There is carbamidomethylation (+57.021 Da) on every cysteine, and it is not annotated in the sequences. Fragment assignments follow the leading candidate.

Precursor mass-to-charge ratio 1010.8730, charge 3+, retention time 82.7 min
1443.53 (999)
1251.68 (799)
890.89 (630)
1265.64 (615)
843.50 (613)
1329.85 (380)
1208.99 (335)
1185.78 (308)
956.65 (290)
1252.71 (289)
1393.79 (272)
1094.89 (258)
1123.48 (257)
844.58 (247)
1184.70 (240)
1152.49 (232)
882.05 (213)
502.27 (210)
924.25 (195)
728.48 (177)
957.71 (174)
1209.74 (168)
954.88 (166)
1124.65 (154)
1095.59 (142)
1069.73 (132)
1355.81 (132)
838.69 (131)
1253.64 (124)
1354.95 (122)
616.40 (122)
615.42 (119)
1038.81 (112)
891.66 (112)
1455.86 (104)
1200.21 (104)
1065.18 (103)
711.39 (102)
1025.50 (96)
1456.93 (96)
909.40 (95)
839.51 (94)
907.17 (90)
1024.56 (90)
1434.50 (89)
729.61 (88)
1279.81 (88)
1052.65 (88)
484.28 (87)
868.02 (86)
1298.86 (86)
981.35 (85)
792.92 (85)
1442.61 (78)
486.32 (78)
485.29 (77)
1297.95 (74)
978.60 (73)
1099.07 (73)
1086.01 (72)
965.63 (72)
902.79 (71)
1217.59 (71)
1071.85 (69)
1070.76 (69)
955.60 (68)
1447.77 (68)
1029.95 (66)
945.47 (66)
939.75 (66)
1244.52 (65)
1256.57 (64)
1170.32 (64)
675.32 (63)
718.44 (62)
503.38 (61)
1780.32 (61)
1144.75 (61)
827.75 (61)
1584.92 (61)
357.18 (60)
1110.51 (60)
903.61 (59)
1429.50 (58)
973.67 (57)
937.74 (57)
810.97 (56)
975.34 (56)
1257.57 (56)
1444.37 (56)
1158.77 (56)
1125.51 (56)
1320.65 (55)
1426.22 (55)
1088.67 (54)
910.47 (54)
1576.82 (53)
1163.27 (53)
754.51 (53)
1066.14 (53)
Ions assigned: y4 (502.27), y5 (615.42), y6 (728.48), y7 (843.50), y8 (956.65), y9 (1069.73), y10 (1184.70), y12 (1354.95), y13 (1455.86), y14^2+ (792.92), y16^2+ (890.89), y17^2+ (954.88), b9 (909.40), b10 (1024.56), b11 (1123.48), b12 (1251.68), b14 (1447.77), b18^2+ (924.25), b19^2+ (981.35), b21^2+ (1094.89), b22^2+ (1152.49), b23^2+ (1208.99), b24^2+ (1265.64), y3-NH3 (357.18), y4-H2O (484.28), y6-NH3 (711.39), y11-H2O (1279.81), a11 (1095.59), y9-NH3 or y19-H2O^2+ (1052.65), y4 13C (503.38), y6 13C (729.61), y7 13C (844.58), b9 13C (910.47), y8 13C (957.71), y9 13C (1070.76), b11 13C (1124.65), b12 13C (1252.71), y13 13C (1456.93)
Suggested sequence: (+27.99)-AHVTLGCAADVQPVQTGLDLLDILQQVK
Assignment confidence: 0.35
Alternative assignments: AHVT(+27.99)LGCAADVQPVQTGLDLLDILQQVK, 0.30
Too few site-determining ions to place the modification firmly.

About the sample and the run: The study covers Mus musculus and Rattus norvegicus. Experimental condition: material: brain membrane fraction; treatment: affinity purification with anti-NRX1-3; method: Orbitrap Elite, CID top10. Enzyme used for proteolysis: trypsin. Fragmentation technique: CID. Expect fragment mass errors of up to 0.5 m/z.